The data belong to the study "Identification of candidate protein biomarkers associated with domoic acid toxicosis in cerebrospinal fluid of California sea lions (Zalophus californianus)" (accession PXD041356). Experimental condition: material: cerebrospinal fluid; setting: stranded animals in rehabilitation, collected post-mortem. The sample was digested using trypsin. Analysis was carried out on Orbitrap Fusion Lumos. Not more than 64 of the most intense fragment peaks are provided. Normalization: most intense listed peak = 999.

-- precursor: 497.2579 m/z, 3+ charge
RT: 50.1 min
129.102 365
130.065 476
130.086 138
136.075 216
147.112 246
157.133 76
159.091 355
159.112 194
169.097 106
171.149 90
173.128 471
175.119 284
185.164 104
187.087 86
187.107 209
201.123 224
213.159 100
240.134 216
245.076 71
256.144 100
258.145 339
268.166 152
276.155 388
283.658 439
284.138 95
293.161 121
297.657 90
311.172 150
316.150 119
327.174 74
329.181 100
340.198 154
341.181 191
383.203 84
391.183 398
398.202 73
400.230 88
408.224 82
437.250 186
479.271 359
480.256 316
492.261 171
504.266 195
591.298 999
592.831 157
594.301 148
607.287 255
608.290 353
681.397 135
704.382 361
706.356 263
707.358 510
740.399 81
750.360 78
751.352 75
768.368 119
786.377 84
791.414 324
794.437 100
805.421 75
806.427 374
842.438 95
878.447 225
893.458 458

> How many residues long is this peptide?
The peptide has 13 residues.

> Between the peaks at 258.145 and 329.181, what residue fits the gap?
The step is 71.036; alanine (A) has residue mass 71.037 and matches it.

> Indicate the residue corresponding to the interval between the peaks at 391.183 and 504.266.
Gap: 113.083 | Match: leucine or isoleucine (L/I) | Residue mass: 113.084

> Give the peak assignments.
147.112 y1 +K, 276.155 y2 +E, 391.183 y3 +D, 504.266 y4 +I, 591.298 y5 +S, 704.382 y6 +L, 791.414 y7 +S, 878.447 y8 +S, 258.145 b2 +EK, 329.181 b3 +A, 786.377 b7, 129.102 y1-H2O, 130.086 y1-NH3, 187.087 y3-H2O(2+), 240.134 b2-H2O, 311.172 b3-H2O, 408.224 b4-H2O, 594.301 b5-H2O, 297.657 b5-H2O(2+), 768.368 b7-H2O, 316.150 SID internal, 159.091 Imm-W

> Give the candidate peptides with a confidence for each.
EKAPWSSLSIDEK
Reliability: 99%

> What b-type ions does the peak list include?
b2, b3 and b7.

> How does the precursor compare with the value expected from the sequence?
The error is +3.9 ppm relative to the theoretical m/z of 497.2560.